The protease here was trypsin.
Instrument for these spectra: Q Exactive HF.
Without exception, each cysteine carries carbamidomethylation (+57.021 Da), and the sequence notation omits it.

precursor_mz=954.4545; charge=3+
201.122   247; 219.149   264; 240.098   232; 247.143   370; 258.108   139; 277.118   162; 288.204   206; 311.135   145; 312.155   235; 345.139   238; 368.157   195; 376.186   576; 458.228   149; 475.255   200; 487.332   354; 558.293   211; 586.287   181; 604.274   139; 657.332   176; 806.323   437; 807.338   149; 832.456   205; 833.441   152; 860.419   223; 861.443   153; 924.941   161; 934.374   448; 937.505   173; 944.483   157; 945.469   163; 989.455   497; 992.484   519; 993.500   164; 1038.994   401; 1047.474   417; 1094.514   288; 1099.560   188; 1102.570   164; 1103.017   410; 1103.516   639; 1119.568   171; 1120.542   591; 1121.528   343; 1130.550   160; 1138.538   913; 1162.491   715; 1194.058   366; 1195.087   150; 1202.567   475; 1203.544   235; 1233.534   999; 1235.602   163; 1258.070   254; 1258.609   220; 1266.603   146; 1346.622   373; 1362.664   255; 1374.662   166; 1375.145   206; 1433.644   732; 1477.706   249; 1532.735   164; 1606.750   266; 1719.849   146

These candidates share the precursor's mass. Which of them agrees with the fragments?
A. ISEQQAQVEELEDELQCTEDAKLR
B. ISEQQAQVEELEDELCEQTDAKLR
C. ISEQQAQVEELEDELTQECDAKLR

ISEQQAQVEELEDELQCTEDAKLR, candidate A. b and y ions with a match: 22 for A, 20 for B and 20 for C.

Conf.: 0.99
Marked peaks:
m/z 201.122: b2
m/z 240.098: internal EQ-18
m/z 258.108: internal EQ
m/z 288.204: y2
m/z 312.155: b3-18
m/z 345.139: internal SEQ
m/z 458.228: b4
m/z 487.332: y4
m/z 558.293: a5
m/z 586.287: b5
m/z 657.332: b6
m/z 832.456: y7
m/z 860.419: y14(2+)
m/z 924.941: y15(2+)
m/z 989.455: y16(2+)
m/z 992.484: y8
m/z 1038.994: y17(2+)
m/z 1094.514: y18-17(2+)
m/z 1103.017: y18(2+)
m/z 1103.516: y9-17
m/z 1120.542: y9
m/z 1138.538: y19(2+)
m/z 1194.058: y20-17(2+)
m/z 1202.567: y20(2+)
m/z 1258.070: y21-17(2+)
m/z 1266.603: y21(2+)
m/z 1362.664: y11
m/z 1374.662: y23(2+)
m/z 1477.706: y12
m/z 1606.750: y13
m/z 1719.849: y14